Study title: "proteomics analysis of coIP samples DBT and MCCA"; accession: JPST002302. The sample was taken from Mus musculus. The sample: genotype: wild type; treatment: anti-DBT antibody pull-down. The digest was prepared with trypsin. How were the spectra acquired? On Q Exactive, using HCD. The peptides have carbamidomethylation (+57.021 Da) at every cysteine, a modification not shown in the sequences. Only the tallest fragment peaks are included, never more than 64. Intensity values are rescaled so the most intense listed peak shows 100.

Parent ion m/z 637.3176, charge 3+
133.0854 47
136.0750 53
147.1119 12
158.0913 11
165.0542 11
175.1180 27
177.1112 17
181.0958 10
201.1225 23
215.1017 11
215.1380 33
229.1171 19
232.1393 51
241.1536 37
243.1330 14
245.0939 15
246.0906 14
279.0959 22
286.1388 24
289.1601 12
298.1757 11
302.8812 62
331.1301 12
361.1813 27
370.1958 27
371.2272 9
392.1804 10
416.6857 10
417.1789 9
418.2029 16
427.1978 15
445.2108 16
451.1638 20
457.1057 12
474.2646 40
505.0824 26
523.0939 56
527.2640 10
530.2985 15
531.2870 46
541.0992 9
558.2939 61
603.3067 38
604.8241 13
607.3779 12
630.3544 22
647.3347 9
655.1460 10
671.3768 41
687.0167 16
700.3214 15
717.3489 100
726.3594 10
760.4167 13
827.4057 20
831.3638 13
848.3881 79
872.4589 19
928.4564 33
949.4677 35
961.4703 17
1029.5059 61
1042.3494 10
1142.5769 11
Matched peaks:
717.35: y6+
848.39: y7+
558.29: b5+
136.08: Imm-Y
232.14: y2+
671.38: b6+
474.26: y4+
603.31: y5+
949.47: b8+
215.14: internal EL-CO
361.18: y3+
175.12: y1+
201.12: internal SL
279.10: internal YD
229.12: internal DI
961.47: y8+
445.21: b4+
700.32: y6-NH3+
245.09: b2+
427.20: b4-H2O+
530.30: a5+
246.09: internal MN
243.13: internal EL
831.36: y7-NH3+
607.38: b6-CH4SO+
298.18: internal PSL
158.09: y1-NH3+
392.18: internal IYD
181.10: y3++
Peptide: M(ox)PSLIIYDIMNELEGR - confident, 99%
Modifications: oxidation on M1
Chemical formula: C83H136N20O27S2
Precursor error: -0.8 ppm
Matched intensity: 53%
Source protein: Small ribosomal subunit protein mS39 (Ptcd3, Q14C51)
Order not shown by the fragments: M1-P2, S3-L4, Y7-D8